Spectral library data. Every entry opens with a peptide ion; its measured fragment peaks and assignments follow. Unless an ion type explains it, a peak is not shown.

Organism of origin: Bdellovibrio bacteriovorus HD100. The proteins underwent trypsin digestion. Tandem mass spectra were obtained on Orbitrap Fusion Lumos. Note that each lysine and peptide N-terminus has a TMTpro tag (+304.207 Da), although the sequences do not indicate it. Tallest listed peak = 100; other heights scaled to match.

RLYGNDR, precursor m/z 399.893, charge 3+
136.076 (42) <immonium Y>
175.119 (100) <y1>
231.162 (19) <b1^2+>
273.119 (12) <y2-NH3>
290.146 (5) <y2>
305.215 (10) <intact tag>
387.162 (9) <y3-NH3>
397.747 (7) <b4^2+>
404.189 (11) <y3>
444.184 (11) <y4-NH3>
454.768 (18) <b5^2+>
461.210 (87) <y4>
512.277 (35) <b6^2+>
557.373 (36) <b2-NH3>
624.273 (83) <y5>
720.330 (6) <y6-NH3>
720.442 (3) <b3-NH3>
737.358 (70) <y6>
Chance of being right: 0.99

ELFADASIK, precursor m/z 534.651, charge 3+
120.081 (23) <immonium F>
187.071 (6) <int(AD)>
282.706 (3) <y2^2+>
305.214 (5) <intact tag>
334.139 (5) <int(FAD)>
406.262 (2) <a1>
434.257 (28) <b1>
434.291 (4) <y1-NH3>
451.319 (100) <y1>
519.345 (5) <a2>
547.340 (76) <b2>
564.404 (26) <y2>
651.437 (17) <y3>
666.415 (7) <a3>
694.408 (48) <b3>
722.472 (3) <y4>
765.444 (17) <b4>
837.498 (4) <y5>
880.473 (31) <b5>
951.500 (4) <b6>
1020.528 (13) <b7-H2O>
Chance of being right: 0.99

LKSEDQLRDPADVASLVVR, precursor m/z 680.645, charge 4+
175.118 (33) <y1>
305.215 (14) <intact tag>
418.297 (13) <b1>
425.803 (10) <b2^2+>
565.327 (76) <b9^3+>
573.371 (14) <y5>
591.354 (56) <b5^2+>
644.406 (20) <y6>
655.381 (15) <b6^2+>
659.706 (62) <b12^3+>
743.475 (77) <y7>
769.935 (66) <y14^2+>
770.436 (68) <y14^2+ isotope>
1026.591 (100) <y10>
1074.095 (9) <b14^2+>
1141.622 (13) <y11>
Chance of being right: 0.99

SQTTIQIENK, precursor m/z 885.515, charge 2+
305.215 (50) <intact tag>
392.247 (53) <b1>
451.319 (79) <y1>
520.305 (37) <b2>
565.363 (83) <y2>
621.351 (61) <b3>
694.405 (90) <y3>
704.392 (38) <b4-H2O>
722.402 (100) <b4>
807.492 (77) <y4>
817.476 (25) <b5-H2O>
835.487 (63) <b5>
877.006 (62) <precursor-NH3^2+>
917.530 (29) <y5-H2O>
935.550 (66) <y5>
963.544 (91) <b6>
1048.633 (41) <y6>
1076.617 (42) <b7>
Chance of being right: 0.99

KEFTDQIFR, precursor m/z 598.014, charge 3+
305.161 (14) <y2-NH3>
305.216 (32) <intact tag>
369.261 (12) <b1^2+>
433.784 (16) <b2^2+>
507.317 (8) <b3^2+>
545.317 (9) <y4-H2O>
546.302 (12) <y4-NH3>
563.328 (100) <y4>
615.353 (60) <b5^2+>
679.381 (34) <b6^2+>
735.921 (15) <b7^2+>
779.404 (12) <y6>
926.468 (15) <y7>
1055.513 (13) <y8>
Chance of being right: 0.99

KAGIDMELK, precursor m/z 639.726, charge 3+
305.214 (25) <intact tag>
369.261 (15) <b1^2+>
404.780 (11) <b2^2+>
433.290 (29) <b3^2+>
451.319 (55) <y1>
489.832 (22) <b4^2+>
547.345 (100) <b5^2+>
564.403 (40) <y2>
612.864 (20) <b6^2+>
633.723 (9) <precursor-H2O^3+>
677.387 (49) <b7^2+>
693.444 (21) <y3>
733.929 (28) <b8^2+>
737.515 (12) <b1>
824.484 (54) <y4>
939.504 (30) <y5>
1093.685 (18) <b5>
1109.621 (16) <y7>
1180.656 (28) <y8>
1325.765 (5) <a7>
1353.770 (15) <b7>
Chance of being right: 0.99